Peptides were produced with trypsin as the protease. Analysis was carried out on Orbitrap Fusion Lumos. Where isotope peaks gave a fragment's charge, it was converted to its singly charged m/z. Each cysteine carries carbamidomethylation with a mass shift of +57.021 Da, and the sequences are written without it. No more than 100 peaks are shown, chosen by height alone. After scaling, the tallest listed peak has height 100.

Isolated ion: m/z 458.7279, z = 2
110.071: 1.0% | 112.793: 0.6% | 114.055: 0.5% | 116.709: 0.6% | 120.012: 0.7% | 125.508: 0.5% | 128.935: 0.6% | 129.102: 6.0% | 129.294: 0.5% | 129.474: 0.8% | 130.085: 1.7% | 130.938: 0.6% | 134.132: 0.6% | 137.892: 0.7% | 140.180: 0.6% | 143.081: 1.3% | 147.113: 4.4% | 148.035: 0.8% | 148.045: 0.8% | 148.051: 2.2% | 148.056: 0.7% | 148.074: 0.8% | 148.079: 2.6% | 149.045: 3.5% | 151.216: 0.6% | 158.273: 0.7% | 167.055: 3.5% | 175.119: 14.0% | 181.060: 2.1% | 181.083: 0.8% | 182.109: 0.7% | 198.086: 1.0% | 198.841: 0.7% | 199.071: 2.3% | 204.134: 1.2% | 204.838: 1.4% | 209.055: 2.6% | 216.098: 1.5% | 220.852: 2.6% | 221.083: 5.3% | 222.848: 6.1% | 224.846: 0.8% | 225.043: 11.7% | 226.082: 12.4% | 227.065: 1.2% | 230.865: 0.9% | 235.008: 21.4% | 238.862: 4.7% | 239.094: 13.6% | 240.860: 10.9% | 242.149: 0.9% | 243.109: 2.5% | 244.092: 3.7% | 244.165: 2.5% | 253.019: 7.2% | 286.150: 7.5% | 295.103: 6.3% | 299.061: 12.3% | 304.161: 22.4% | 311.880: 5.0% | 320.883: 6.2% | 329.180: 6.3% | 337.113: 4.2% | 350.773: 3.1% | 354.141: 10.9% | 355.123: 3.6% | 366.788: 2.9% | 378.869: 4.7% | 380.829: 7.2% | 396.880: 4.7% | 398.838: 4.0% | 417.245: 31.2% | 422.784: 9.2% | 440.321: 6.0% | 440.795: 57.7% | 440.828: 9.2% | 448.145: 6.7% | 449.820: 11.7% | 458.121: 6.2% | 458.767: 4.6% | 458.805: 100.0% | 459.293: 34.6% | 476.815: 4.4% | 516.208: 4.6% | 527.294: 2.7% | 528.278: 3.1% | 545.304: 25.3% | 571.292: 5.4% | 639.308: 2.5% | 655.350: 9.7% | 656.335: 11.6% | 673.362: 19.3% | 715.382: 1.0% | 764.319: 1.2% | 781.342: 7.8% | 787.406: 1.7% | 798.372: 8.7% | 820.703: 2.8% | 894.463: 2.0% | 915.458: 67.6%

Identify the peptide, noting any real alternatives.
ENQQLER
Certainty: very high

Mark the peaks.
* 175.119 = y1
* 304.161 = y2
* 417.245 = y3
* 545.304 = y4
* 673.362 = y5
* 787.406 = y6
* 244.092 = b2
* 286.150 = y2-H2O
* 527.294 = y4-H2O
* 528.278 = y4-NH3
* 655.350 = y5-H2O
* 656.335 = y5-NH3
* 226.082 = b2-H2O
* 227.065 = b2-NH3
* 354.141 = b3-H2O
* 355.123 = b3-NH3
* 216.098 = a2

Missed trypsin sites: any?
Missed sites: 0.